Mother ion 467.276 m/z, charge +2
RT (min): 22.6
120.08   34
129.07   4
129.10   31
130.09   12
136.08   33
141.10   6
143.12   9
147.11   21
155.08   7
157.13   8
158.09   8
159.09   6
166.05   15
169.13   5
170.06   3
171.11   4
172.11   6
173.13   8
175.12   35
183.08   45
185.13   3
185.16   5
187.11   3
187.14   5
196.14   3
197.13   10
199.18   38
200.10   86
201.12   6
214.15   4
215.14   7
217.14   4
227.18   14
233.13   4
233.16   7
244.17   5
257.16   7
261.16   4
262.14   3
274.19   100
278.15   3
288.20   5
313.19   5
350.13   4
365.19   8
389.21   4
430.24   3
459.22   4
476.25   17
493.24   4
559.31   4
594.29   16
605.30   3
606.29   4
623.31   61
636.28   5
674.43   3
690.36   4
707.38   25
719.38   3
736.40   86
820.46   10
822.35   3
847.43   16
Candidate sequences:
* ILITQSMK (prob. 99%)
Monoisotopic mass: 932.5365 Da; Explained intensity: 20%; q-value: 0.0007
Fragment assignments: y1-H2O (129.10), y1-NH3 (130.09), y1 (147.11), a2 (199.18), b2 (227.18), y2 (278.15), y3 (365.19), y4 (493.24), y5 (594.29), y6 (707.38), y7 (820.46)

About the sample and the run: Protein cleavage by trypsin. Precursors were fragmented using HCD; instrument: Q Exactive HF.